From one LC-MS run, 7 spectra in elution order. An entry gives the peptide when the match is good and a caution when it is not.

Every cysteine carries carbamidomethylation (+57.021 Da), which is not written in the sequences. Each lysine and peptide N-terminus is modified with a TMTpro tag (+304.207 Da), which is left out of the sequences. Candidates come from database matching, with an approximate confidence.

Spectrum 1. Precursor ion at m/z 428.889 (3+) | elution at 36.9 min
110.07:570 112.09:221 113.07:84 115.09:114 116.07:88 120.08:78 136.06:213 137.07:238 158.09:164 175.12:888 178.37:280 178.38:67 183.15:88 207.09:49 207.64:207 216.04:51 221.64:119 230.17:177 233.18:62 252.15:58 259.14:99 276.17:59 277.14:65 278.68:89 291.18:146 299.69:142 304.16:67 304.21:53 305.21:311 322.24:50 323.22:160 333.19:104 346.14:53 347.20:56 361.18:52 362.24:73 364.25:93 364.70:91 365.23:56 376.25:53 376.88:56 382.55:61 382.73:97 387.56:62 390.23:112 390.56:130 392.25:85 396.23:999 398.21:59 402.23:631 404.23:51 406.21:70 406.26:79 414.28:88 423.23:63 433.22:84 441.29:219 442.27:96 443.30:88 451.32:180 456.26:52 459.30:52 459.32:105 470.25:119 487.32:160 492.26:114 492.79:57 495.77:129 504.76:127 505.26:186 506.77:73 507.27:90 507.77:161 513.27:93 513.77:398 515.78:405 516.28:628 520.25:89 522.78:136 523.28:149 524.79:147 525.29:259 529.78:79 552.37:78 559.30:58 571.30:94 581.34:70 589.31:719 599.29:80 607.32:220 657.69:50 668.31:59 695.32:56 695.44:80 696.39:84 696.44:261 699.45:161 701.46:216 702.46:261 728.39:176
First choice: HRPS[Phospho]FTR
How sure: 0.99
Fragment ions:
mz,ion
110.07,imm(H)
112.09,imm(R-NH3)
120.08,imm(F)
158.09,y1-NH3+
175.12,y1+
221.64,b1++
259.14,y2-NH3+
276.17,y2+
291.18,b2-NH3++
299.69,b2++
305.21,whole tag
382.73,b4-H3PO4++
396.23,p-H3PO4+++
406.21,y3-NH3+
414.28,a1+
423.23,y3+
442.27,b1+
456.26,b5-H3PO4++
492.26,y4-H3PO4+
581.34,b2-NH3+
589.31,y5-H3PO4+

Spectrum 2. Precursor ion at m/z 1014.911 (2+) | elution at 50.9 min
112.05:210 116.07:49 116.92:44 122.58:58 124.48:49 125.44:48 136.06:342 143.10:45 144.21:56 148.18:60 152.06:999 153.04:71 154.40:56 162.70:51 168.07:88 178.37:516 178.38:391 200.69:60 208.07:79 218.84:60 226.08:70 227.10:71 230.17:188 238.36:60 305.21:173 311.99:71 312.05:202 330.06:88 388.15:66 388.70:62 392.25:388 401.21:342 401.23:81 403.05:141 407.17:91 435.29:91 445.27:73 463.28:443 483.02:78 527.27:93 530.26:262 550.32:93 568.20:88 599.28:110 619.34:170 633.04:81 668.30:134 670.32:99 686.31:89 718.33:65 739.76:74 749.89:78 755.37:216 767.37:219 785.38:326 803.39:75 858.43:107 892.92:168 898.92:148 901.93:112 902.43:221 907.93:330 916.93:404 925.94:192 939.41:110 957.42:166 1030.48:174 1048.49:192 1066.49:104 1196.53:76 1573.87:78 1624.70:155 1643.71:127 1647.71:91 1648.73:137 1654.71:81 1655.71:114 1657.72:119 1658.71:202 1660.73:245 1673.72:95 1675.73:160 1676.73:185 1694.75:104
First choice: SASS[Phospho]GAEGDVSS[Phospho]EREP
How sure: 0.85
Could also be: SASS[Phospho]GAEGDVS[Phospho]SEREP (confidence 0.10)
Same sequence; the site is what is uncertain.
Fragment ions (top candidate):
mz,ion
116.07,y1+
227.10,y2-H2O+
305.21,whole tag
392.25,b1+
401.21,y3+
435.29,a2+
445.27,b2-H2O+
463.28,b2+
530.26,y4+
550.32,b3+
599.28,y5-H3PO4+
619.34,b4-H3PO4+
686.31,y6-H3PO4+
785.38,y7-H3PO4+
957.42,y9-H3PO4+
1048.49,b9-H3PO4+

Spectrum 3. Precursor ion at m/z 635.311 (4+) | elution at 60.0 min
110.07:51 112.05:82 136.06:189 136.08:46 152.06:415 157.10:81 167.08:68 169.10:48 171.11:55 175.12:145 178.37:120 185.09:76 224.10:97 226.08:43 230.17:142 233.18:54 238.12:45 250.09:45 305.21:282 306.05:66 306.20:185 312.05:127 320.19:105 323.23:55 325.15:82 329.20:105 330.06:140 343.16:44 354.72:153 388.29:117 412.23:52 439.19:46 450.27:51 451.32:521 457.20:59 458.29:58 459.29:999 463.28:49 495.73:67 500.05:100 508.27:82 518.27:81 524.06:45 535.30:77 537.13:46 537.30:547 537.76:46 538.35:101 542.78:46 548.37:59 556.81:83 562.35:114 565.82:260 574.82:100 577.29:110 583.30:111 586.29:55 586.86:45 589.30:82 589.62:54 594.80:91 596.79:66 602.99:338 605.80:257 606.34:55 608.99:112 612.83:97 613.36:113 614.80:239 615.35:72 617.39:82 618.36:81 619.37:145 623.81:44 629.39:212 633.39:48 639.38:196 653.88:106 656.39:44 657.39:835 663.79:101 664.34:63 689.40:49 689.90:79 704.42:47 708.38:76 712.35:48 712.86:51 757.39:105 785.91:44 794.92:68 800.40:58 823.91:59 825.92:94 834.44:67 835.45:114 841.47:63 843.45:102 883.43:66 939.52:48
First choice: PGPTPSGTNVGSS[Phospho]GRS[Phospho]PSK
How sure: 0.75
Could also be: PGPTPSGTNVGSS[Phospho]GRSPS[Phospho]K (confidence 0.10); PGPTPSGTNVGS[Phospho]SGRS[Phospho]PSK (confidence 0.10)
Same sequence; the site is what is uncertain.
Fragment ions (top candidate):
mz,ion
305.21,whole tag
343.16,TPSG internal
451.32,y1+
457.20,PSGTN internal
459.29,b2+
508.27,y6++
538.35,y2+
542.78,y7-H3PO4++
586.29,y8-H3PO4++
614.80,y9-H3PO4++
617.39,y3-H2O+
629.39,a4+
639.38,b4-H2O+
657.39,b4+
663.79,y9++
664.34,y10-H3PO4++
704.42,y4-H3PO4+
800.40,y13-H3PO4++
841.47,b6+

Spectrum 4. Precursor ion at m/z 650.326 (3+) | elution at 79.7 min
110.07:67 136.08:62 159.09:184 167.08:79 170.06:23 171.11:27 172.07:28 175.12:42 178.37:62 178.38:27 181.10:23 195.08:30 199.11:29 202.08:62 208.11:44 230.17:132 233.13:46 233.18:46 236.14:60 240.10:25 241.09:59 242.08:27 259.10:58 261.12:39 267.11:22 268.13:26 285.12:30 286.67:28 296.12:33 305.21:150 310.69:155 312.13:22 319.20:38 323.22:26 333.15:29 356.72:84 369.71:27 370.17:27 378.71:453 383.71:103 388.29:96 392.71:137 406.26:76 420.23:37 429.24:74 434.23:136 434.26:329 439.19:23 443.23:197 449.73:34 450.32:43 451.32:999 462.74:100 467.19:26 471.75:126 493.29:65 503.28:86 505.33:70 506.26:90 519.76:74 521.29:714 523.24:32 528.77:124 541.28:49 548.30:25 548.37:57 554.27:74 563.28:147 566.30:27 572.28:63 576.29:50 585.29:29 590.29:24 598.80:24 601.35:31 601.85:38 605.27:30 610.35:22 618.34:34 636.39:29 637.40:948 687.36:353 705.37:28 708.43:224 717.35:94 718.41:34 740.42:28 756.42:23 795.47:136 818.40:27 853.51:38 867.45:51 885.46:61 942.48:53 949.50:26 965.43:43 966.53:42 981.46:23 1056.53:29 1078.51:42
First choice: ESPS[Phospho]PTGNSAWK
How sure: 0.95
Fragment ions:
mz,ion
159.09,imm(W)
171.11,PT-CO internal
172.07,GN internal
181.10,PT-H2O internal
199.11,PT internal
202.08,NS internal
241.09,GNS-H2O internal
259.10,GNS internal
305.21,whole tag
310.69,y2-NH3++
319.20,y2++
370.17,PTGN internal
406.26,a1+
434.26,b1+
451.32,y1+
493.29,a2+
503.28,b2-H2O+
521.29,b2+
618.34,b3+
637.40,y2+
687.36,b4-H3PO4+
708.43,y3+
795.47,y4+
885.46,b6-H3PO4+
942.48,b7-H3PO4+
949.50,y6-NH3+
965.43,b6-H2O+
966.53,y6+
1056.53,b8-H3PO4+

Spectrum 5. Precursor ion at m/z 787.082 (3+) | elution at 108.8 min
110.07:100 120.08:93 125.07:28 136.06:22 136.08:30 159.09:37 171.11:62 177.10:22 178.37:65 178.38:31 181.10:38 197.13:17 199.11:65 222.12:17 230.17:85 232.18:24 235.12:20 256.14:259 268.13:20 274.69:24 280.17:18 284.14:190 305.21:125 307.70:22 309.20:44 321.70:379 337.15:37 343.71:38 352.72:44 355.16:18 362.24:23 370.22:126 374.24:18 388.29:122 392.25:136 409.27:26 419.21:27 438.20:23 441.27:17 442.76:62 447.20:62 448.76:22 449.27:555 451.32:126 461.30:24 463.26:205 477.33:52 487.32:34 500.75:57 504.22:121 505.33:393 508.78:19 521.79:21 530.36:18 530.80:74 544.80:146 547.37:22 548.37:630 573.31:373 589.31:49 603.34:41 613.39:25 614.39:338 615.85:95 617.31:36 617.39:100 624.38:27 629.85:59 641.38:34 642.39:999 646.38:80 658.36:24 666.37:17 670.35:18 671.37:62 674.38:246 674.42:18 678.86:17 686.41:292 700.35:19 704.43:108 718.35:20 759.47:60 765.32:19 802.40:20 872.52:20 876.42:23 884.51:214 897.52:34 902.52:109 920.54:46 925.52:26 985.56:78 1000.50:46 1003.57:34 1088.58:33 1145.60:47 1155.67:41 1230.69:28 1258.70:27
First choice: SLHPWYGITPTSS[Phospho]PK
How sure: 0.98
Fragment ions:
mz,ion
110.07,imm(H)
136.08,imm(Y)
159.09,imm(W)
171.11,GI internal
181.10,TP-H2O internal
199.11,TP internal
235.12,HP internal
256.14,PW-CO internal
274.69,y2++
284.14,PW internal
305.21,whole tag
309.20,y3-H3PO4++
321.70,b3++
352.72,y4-H3PO4++
370.22,b4++
392.25,b1+
447.20,PWY internal
451.32,y1+
463.26,b5++
477.33,a2+
487.32,b2-H2O+
500.75,y6++
504.22,PWYG internal
505.33,b2+
530.36,y2-H2O+
544.80,b6++
548.37,y2+
573.31,b7++
614.39,a3+
617.31,PWYGI internal
617.39,y3-H3PO4+
624.38,b3-H2O+
629.85,b8++
642.39,b3+
671.37,b9-H2O++
704.43,y4-H3PO4+
718.35,PWYGIT internal
802.40,y4+
897.52,a5+
902.52,y6-H3PO4+
925.52,b5+
1000.50,y6+
1003.57,y7-H3PO4+
1088.58,b6+
1145.60,b7+
1230.69,a8+
1258.70,b8+

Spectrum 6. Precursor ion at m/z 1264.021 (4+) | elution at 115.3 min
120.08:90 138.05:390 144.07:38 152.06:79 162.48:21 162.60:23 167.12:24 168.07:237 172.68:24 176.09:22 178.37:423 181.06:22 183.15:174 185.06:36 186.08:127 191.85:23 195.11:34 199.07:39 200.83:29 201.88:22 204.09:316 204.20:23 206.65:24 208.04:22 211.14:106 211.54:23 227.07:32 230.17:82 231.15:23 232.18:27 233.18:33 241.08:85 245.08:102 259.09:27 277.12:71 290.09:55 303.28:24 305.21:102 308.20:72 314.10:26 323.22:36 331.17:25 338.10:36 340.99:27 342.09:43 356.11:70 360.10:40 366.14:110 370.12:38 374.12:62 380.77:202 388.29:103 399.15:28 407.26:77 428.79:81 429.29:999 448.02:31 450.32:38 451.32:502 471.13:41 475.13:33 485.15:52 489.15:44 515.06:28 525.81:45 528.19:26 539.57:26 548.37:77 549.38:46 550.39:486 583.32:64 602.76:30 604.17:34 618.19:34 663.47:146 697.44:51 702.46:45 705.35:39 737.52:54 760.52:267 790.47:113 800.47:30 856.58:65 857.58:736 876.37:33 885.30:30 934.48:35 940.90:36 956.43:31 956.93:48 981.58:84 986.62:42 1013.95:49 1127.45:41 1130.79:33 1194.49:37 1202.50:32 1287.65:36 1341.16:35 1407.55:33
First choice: KEDS[Phospho]DEDEDEEDEDDSDEDEDDEEEDEFEPPIVK
How sure: 0.90
Fragment ions:
mz,ion
120.08,imm(F)
167.12,PP-CO internal
183.15,PI-CO internal
195.11,PP internal
211.14,PI internal
227.07,ED-H2O internal
241.08,EE-H2O internal
245.08,ED internal
259.09,EE internal
277.12,EF internal
305.21,whole tag
308.20,PPI internal
342.09,DED-H2O internal
356.11,EDE-H2O internal
360.10,DED internal
374.12,EDE internal
380.77,y4++
407.26,PPIV internal
429.29,y5++
451.32,y1+
475.13,DEDD internal
489.15,DEDE internal
525.81,b4-H3PO4++
550.39,y2+
583.32,b5-H3PO4++
663.47,y3+
705.35,b7-H3PO4++
737.52,b1+
760.52,y4+
857.58,y5+
876.37,b9++
940.90,b10++
956.43,b11-H3PO4++
956.93,b11-H3PO4++ isotope
981.58,b3+
986.62,y6+
1013.95,b12-H3PO4++
1127.45,b13++

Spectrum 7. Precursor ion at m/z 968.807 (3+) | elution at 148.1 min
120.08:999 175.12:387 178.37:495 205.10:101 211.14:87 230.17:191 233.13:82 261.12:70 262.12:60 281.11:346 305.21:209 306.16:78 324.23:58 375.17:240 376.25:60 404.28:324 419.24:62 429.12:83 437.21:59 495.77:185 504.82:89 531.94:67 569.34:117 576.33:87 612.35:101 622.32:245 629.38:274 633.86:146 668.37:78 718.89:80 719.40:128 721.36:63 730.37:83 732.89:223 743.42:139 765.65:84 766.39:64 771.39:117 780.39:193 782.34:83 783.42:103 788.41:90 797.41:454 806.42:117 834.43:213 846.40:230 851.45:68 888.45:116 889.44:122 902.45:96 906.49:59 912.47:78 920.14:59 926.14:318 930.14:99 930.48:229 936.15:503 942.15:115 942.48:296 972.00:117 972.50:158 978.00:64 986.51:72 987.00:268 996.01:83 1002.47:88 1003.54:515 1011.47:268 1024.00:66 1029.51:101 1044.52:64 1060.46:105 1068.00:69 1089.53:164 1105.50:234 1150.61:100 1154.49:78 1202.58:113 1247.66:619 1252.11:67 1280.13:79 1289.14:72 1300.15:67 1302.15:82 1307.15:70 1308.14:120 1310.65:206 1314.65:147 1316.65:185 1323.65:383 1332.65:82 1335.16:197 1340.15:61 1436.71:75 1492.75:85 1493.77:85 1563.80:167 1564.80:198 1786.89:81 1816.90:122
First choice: VWEDRPSS[Phospho]AGSTPFPYNPLIMR
How sure: 0.70
Could also be: VWEDRPS[Phospho]SAGSTPFPYNPLIMR (confidence 0.25)
Same sequence; the site is what is uncertain.
Fragment ions (top candidate):
mz,ion
120.08,imm(F)
175.12,y1+
211.14,PL internal
233.13,PY-CO internal
261.12,PY internal
305.21,whole tag
306.16,y2+
324.23,PLI internal
375.17,PYN internal
404.28,b1+
419.24,y3+
495.77,b5++
612.35,y5-NH3+
622.32,b8-H3PO4++
629.38,y5+
719.40,b3+
743.42,y6+
780.39,b12-H3PO4++
834.43,b4+
902.45,b14-H3PO4++
906.49,y7+
936.15,p-H3PO4+++
986.51,y8-NH3+
987.00,y18-H3PO4++
1003.54,y8+
1044.52,y19-H3PO4++
1089.53,b17-H3PO4++
1150.61,y9+
1247.66,y10+
1492.75,y13+
1493.77,y13+ isotope
1563.80,y14+
1564.80,y14+ isotope
1816.90,y17-H3PO4+

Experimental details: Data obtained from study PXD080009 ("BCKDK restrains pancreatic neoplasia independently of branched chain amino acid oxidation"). Organism(s): Mus musculus. The sample: material: pancreas tissue; extract: phosphopeptide enrichment (Fe-NTA). The proteins were cleaved with trypsin. MS/MS on Orbitrap Fusion Lumos, fragmentation by HCD.